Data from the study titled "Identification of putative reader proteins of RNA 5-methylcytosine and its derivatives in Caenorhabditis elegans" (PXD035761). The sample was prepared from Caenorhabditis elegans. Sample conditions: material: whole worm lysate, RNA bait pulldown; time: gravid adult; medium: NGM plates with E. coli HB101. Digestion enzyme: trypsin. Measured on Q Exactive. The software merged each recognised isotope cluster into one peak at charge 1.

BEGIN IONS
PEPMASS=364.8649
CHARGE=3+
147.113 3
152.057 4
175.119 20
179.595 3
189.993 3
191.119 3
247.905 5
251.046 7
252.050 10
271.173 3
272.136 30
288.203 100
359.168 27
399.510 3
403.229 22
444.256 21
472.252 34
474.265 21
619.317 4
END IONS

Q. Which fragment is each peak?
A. 175.119 is y1 | 288.203 is y2 | 403.229 is y3 | 474.265 is y4 | 272.136 is b2 | 359.168 is b3 | 472.252 is b4 | 619.317 is b5 | 444.256 is a4

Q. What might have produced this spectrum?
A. RN[Deamidated]SLFADIR (prob. 0.98)

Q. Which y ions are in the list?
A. y1, y2, y3 and y4.

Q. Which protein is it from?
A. rRNA biogenesis protein RRP5 (let-716, Q18038), residues 1018 to 1026.